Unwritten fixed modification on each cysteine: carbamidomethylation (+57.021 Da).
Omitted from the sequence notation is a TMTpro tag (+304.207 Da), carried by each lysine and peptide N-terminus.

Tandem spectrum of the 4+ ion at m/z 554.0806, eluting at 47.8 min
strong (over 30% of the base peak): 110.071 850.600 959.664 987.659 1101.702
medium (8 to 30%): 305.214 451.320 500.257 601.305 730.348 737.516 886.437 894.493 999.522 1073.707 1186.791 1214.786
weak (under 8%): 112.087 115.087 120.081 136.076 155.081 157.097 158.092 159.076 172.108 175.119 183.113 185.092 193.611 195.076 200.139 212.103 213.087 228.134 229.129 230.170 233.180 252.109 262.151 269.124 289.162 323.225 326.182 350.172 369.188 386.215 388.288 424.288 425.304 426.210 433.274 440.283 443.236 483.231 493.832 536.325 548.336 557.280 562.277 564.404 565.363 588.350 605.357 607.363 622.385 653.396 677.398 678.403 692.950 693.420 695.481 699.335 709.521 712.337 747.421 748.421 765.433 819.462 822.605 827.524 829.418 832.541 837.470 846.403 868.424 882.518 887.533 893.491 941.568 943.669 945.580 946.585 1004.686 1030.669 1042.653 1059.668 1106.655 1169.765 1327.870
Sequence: KLHNILGVETGGPGGR (prob. 99%)
Modifications: only the fixed ones | Formula: C85[13C]14H167N25[15N]4O27 | Monoisotopic mass: 2212.2937 Da | Mass error: -0.2 ppm | Backbone bonds with an ion: 14 of 15 | Protein: Dual specificity tyrosine-phosphorylation-regulated kinase 1A (Dyrk1a, Q63470) | Protein positions: 422-437 | Protein's organism: Rattus norvegicus | Neutral mass: 2212.293 Da | Stretches of unproven order: none
Peak annotations: imm. H = 110.071, imm. R-NH3 = 112.087, internal GP = 155.081, internal GV = 157.097, y1-NH3 = 158.092, internal TG = 159.076, y1 = 175.119, y4^2+ = 193.611, internal NI-CO = 200.139, internal GGP = 212.103, internal NI = 228.134, internal HN = 252.109, internal GGPG = 269.124, y3 = 289.162, tag ion = 305.214, y4-NH3 = 369.188, y4 = 386.215, y5-NH3 = 426.210, y5 = 443.236, y6-NH3 = 483.231, y6 = 500.257, y7 = 601.305, b7^2+ = 692.950, a1 = 709.521, y8-H2O = 712.337, y8 = 730.348, b1 = 737.516, a2 = 822.605, y9 = 829.418, b2 = 850.600, y10-H2O = 868.424, y10 = 886.437, a3 = 959.664, b3 = 987.659, y11 = 999.522, a4 = 1073.707, b4 = 1101.702, a5 = 1186.791, b5 = 1214.786, b6 = 1327.870

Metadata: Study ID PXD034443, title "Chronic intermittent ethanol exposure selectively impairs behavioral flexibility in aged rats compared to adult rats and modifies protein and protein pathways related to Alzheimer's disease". The specimen is from Rattus norvegicus. Proteins were cut into peptides with trypsin. MS instrument: Q Exactive HF.